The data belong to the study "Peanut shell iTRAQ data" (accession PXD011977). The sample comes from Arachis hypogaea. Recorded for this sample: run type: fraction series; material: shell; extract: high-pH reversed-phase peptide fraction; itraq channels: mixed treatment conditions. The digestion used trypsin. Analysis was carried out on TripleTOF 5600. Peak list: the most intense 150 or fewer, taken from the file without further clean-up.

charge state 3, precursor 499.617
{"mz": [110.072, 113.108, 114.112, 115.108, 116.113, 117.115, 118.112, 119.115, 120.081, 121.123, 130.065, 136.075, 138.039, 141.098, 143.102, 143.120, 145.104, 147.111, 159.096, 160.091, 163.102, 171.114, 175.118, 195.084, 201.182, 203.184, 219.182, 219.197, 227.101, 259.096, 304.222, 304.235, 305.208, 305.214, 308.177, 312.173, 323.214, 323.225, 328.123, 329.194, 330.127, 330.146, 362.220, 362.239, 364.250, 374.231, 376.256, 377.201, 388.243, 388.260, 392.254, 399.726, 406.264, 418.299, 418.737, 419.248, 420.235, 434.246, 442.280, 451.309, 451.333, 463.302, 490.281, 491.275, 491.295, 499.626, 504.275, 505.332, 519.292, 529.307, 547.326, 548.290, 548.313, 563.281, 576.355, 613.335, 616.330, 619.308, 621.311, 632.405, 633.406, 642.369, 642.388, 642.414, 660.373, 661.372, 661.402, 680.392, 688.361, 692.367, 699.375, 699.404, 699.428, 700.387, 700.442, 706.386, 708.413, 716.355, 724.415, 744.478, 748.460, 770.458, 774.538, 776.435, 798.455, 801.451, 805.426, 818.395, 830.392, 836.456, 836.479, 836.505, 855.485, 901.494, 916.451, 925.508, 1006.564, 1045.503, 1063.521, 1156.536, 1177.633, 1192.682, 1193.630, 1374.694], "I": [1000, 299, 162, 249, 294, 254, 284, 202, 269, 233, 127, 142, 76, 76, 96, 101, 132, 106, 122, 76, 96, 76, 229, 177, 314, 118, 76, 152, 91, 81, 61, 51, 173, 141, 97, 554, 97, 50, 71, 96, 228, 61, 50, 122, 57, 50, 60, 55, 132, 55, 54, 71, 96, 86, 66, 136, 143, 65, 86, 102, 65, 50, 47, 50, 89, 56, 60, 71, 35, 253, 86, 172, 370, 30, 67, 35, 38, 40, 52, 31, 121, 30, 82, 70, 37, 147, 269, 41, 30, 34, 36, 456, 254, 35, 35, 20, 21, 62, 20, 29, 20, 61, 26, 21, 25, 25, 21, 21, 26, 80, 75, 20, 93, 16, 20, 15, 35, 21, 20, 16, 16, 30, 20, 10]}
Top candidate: (+304.21)-WGIHGISLPGR (confidence 99%)
Formula: C62[13C]7H109N20[15N]O16
Explained intensity: 44%
Cleavages seen: 9 of 10
Measured neutral mass: 1495.829 Da
Residues the ladder does not order: P9-G10
Matched peaks: H immonium (110.07), y7 (699.40), b2 (548.31), reporter (113.11), reporter (116.11), reporter (118.11), b3 (661.40), reporter (117.12), y5 (529.31), reporter (115.11), reporter (121.12), y1 (175.12), reporter (119.12), reporter (114.11), tag ion (305.21), a3 (633.41), y3 (329.19), b5 (855.49), b1 (491.30), y4 (442.28), y6 (642.39), y8 (836.48), b4 2+ (399.73), y8 2+ (418.74), a4 (770.46), prec 3+ (499.63), a1 (463.30), b7-H2O 2+ (519.29), y10 (1006.56), b4 (798.46)